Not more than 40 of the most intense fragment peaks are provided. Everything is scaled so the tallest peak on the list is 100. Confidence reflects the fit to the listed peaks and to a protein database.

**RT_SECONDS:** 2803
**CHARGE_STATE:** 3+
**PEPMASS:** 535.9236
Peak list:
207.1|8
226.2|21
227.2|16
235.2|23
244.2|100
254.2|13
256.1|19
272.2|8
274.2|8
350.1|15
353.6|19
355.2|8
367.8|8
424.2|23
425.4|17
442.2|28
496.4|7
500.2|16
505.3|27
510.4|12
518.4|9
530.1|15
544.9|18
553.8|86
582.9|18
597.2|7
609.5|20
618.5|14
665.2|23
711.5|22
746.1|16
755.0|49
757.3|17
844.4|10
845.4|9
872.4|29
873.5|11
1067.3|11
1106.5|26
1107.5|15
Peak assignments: {"y2": 244.2, "y9(2+)": 553.8, "y13(2+)": 755.0, "y7": 872.4, "y4": 442.2, "y8(2+)": 505.3, "y9": 1106.5, "y4-H2O": 424.2, "y12(2+)": 711.5, "y2-H2O": 226.2, "b10(2+)": 582.9, "y9-H2O(2+)": 544.9, "y6": 757.3, "b5": 500.2, "y13-H2O(2+)": 746.1, "y9 iso1": 1107.5, "p-H2O(3+)": 530.1, "y10(2+)": 618.5, "b3-H2O": 254.2, "y7 iso1": 873.5, "b9(2+)": 518.4, "b7(2+)": 367.8, "b3": 272.2, "y8-H2O(2+)": 496.4, "b6": 597.2}
Match: PSSVEPHDWEPTPK
Match probability: 0.99
PTMs: none
Mass error: +1.2 ppm
Bonds covered: 11 of 13
Protein match: High-affinity zinc uptake system protein ZnuA (znuA, O34966)
Species: Bacillus subtilis
Precursor neutral mass: 1604.749 Da
Order not shown by the fragments: P11-T12, P13-K14

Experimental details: Derived from Bacillus subtilis subsp. subtilis NCIB 3610 = ATCC 6051 = DSM 10. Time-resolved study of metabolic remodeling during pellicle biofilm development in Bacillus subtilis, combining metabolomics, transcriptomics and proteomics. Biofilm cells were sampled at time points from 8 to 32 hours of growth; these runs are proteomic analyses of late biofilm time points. Sample details: strain: NCIB 3610; material: pellicle biofilm cells; time: 28 h. The protease here was trypsin. Method used for fragmentation: HCD. Low-resolution MS/MS; allow 0.5 m/z on fragment masses.